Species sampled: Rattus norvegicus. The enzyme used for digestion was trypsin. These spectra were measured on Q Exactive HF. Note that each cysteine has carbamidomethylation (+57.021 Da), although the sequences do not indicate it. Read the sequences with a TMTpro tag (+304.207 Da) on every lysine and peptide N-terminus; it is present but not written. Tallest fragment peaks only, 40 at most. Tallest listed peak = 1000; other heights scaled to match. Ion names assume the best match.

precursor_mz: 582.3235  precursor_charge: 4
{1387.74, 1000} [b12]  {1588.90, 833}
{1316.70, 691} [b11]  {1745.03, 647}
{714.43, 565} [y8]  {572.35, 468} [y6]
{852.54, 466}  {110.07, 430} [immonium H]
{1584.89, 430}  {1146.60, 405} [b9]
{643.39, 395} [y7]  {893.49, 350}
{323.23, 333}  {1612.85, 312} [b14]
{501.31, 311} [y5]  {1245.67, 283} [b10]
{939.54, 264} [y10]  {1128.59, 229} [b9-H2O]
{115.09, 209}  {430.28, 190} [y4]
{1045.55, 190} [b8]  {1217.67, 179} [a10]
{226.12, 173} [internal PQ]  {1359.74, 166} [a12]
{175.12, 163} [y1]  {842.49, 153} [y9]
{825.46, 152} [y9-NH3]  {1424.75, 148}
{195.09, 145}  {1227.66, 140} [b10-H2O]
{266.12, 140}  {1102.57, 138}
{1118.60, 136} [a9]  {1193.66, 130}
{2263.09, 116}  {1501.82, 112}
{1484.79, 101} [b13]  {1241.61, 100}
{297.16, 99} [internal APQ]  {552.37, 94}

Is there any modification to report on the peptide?
Nope.

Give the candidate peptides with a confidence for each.
* HGAPGPSHTVAAPQAAAAAALR [99%]

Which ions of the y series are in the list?
y1, y4, y5, y6, y7, y8, y9 and y10.

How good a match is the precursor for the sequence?
Error +1.0 ppm vs. calculated m/z 582.3229.

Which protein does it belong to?
Nucleoporin 214 (Nup214, D4ACK1), residues 1146 to 1167.